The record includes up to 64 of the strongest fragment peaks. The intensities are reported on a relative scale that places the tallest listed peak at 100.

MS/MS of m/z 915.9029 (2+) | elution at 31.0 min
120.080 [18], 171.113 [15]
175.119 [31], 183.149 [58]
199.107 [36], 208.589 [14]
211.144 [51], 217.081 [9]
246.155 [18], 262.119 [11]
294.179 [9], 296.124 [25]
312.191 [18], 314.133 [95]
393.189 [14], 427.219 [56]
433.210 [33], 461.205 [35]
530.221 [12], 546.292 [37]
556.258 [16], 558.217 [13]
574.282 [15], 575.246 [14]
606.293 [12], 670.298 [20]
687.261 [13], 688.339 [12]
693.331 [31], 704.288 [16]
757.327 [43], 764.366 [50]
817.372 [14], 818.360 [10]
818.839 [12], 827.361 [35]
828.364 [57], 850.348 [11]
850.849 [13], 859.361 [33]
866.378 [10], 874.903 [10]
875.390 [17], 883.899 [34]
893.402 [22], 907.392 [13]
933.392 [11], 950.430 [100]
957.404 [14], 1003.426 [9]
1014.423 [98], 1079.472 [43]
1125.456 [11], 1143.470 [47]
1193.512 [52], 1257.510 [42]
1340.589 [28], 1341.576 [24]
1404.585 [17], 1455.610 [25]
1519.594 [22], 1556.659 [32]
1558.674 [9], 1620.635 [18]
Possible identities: {"LPTDFNEGEASNYM[+15.9949]AR": "99%"}
Mods: oxidation on M14 | Theoretical neutral mass: 1829.7890 Da | Error: +1.2 ppm | Share of listed intensity explained: 87% | Bonds covered: 15 of 15 | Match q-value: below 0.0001 | Residues whose order the peaks leave open: none
Assigned peaks: y1 +R at 175.119, y2 +A at 246.155, y3 +M[+15.9949] at 393.189, y4 +Y at 556.258, y5 +N at 670.298, y6 +S at 757.327, y7 +A at 828.364, y8 +E at 957.404, y9 +G at 1014.423, y10 +E at 1143.470, y11 +N at 1257.510, y12 +F at 1404.585, y13 +D at 1519.594, y14 +T at 1620.635, y15^2+ +P at 859.361, b2 +LP at 211.144, b3 +T at 312.191, b4 +D at 427.219, b5 +F at 574.282, b6 +N at 688.339, b7 +E at 817.372, b9 +GE at 1003.426, y6-CH4SO at 693.331, y7-CH4SO at 764.366, y9-CH4SO at 950.430, y10-CH4SO at 1079.472, y10-H2O at 1125.456, y11-CH4SO at 1193.512, y12-CH4SO at 1340.589, y13-CH4SO at 1455.610, y14-CH4SO at 1556.659, y15-CH4SO^2+ at 827.361, y15-H2O^2+ at 850.348, y15-NH3^2+ at 850.849, b3-H2O at 294.179, a2 at 183.149, a5 at 546.292, prec-CH4SO^2+ at 883.899, prec-NH3^2+ at 907.392, internal PT-CO at 171.113, internal PT at 199.107, internal TD at 217.081, internal FN at 262.119, internal PTD-H2O at 296.124, internal PTD at 314.133, internal PTDF at 461.205, internal PTDFN at 575.246, internal PTDFNE at 704.288, Imm-F at 120.080

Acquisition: Digestion was done with trypsin. The peptide ions were fragmented by HCD; the mass spectrometer was Q Exactive.